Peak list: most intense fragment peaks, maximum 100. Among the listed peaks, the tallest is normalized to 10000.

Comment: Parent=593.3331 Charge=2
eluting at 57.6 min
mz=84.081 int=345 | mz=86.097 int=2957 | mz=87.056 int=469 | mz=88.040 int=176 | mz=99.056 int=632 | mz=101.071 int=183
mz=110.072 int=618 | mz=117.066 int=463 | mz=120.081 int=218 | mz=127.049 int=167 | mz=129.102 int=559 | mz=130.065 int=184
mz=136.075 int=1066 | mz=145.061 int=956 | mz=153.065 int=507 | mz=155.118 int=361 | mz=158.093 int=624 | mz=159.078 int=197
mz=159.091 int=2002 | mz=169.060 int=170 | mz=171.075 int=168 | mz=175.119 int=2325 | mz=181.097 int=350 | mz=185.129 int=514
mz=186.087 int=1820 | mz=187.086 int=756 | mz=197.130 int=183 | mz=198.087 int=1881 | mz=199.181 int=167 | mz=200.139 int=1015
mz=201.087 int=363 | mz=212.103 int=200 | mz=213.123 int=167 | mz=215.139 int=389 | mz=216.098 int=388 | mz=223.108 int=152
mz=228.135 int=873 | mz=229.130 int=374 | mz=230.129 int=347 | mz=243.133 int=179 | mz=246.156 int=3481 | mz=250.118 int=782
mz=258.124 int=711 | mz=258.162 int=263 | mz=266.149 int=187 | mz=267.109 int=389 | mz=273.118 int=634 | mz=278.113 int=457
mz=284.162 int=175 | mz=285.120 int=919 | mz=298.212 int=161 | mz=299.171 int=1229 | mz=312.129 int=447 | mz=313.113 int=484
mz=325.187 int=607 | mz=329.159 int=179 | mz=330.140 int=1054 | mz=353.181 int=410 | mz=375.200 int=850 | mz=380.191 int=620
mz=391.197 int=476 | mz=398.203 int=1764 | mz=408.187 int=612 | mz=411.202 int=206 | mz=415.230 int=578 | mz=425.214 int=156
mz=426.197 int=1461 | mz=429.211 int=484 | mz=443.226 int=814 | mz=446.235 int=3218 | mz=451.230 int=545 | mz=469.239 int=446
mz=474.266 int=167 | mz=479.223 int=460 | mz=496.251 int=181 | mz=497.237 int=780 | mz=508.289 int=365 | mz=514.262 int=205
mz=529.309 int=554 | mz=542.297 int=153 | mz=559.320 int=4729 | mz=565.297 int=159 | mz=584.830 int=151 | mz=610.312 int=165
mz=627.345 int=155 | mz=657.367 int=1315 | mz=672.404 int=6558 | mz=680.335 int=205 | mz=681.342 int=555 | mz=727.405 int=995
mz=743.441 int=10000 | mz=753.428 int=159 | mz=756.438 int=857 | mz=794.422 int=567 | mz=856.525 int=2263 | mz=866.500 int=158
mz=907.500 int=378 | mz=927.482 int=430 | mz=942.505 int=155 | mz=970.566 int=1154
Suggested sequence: GSANLALLAEAR (prob. 0.99)
Elemental formula: C50H88N16O17
Mass error: +0.3 ppm
Explained intensity: 67%
From protein: Ribosomal protein S1 family protein (MXAN_3559, Q1D6H1)
Residues: 145-156
Organism: Myxococcus xanthus
Neutral mass: 1184.652 Da
Stretches of unproven order: G1-S2
Assigned peaks: Imm-L/I 86.097, Imm-N 87.056, a2 117.066, b2-H2O 127.049, b2 145.061, y1-NH3 158.093, internal SA 159.078, y1 175.119, internal LA 185.129, internal AN 186.087, b3-H2O 198.087, internal NL-CO 200.139, internal AE 201.087, b3 216.098, internal NL 228.135, y2-NH3 229.130, y2 246.156, internal SAN 273.118, internal LAL 298.212, internal ANL 299.171, b4-H2O 312.129, b4-NH3 313.113, b4 330.140, y3 375.200, a5 415.230, b5-H2O 425.214, b5-NH3 426.197, y4-NH3 429.211, b5 443.226, y4 446.235, b6-H2O 496.251, b6-NH3 497.237, b6 514.262, y5-NH3 542.297, y5 559.320, b7 627.345, y6 672.404, y7 743.441, y8 856.525, y9 970.566

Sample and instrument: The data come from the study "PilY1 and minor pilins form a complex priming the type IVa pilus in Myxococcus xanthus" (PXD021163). The sample analysed here came from Myxococcus xanthus DK 1622. The sample: strain: DK1622 derivative. Enzymatic digestion was performed using trypsin. MS used: Q Exactive.